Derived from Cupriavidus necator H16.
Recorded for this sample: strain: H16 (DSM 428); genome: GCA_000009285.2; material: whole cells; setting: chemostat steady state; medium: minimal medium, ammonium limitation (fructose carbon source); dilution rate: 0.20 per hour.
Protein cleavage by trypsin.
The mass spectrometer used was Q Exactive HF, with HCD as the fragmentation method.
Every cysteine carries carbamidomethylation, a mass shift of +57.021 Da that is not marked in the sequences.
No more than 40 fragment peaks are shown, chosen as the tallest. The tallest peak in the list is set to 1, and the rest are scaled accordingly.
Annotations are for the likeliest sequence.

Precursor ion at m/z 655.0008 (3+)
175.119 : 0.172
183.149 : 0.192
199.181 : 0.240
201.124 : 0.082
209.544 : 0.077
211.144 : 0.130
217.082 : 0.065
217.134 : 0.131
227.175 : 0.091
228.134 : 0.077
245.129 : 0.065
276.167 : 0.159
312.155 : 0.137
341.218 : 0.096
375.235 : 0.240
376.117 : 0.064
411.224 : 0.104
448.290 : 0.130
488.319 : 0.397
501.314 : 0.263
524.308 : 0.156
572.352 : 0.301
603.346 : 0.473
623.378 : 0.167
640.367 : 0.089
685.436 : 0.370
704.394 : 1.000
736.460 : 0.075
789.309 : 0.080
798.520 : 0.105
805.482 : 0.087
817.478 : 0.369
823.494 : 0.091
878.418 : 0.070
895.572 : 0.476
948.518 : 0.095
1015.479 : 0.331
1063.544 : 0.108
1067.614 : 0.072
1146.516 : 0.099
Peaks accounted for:
175.12  y1
276.17  y2
375.24  y3
488.32  y4
603.35  y5
704.39  y6
817.48  y7
948.52  y8
1063.54  y9
227.18  b2
341.22  b4
640.37  b7
1015.48  b10
1146.52  b11
199.18  a2
201.12  internal-VT
217.08  internal-TD
228.13  internal-LGG
376.12  internal-MED
Top candidate: LLGGLGEMEDMLTDLVTR
Reliability: 0.99
Other contenders: none close
Formula: C83H143N21O29S2 | Theoretical neutral mass: 1961.9802 Da | Species: Cupriavidus necator | Order not shown by the fragments: L5-E7, M8-E9